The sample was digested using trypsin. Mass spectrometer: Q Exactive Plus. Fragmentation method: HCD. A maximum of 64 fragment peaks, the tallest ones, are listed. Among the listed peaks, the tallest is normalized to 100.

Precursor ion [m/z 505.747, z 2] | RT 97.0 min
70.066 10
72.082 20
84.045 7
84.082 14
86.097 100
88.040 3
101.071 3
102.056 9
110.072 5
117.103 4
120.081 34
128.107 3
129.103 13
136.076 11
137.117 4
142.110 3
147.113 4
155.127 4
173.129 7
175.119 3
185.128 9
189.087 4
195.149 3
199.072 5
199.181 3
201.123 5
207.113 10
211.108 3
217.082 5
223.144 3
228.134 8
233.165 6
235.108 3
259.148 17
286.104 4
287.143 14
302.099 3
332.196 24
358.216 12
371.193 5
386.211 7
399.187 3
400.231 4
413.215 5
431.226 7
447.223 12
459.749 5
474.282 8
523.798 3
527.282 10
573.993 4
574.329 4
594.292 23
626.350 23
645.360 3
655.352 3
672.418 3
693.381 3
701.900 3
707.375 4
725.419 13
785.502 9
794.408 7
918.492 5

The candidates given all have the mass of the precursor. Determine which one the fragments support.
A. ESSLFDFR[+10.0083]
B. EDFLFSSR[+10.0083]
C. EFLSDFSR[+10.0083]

A - ESSLFDFR[+10.0083].

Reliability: almost certain
Fragment matches: 84.05 = immonium E-H2O, 86.10 = immonium L/I, 88.04 = immonium D, 102.06 = a_1, 120.08 = immonium F, 173.13 = internal SL-CO, 185.13 = y_1, 189.09 = a_2, 199.07 = b_2-H2O, 201.12 = internal SL, 217.08 = b_2, 286.10 = b_3-H2O, 332.20 = y_2, 399.19 = b_4-H2O, 447.22 = y_3, 594.29 = y_4, 707.38 = y_5, 794.41 = y_6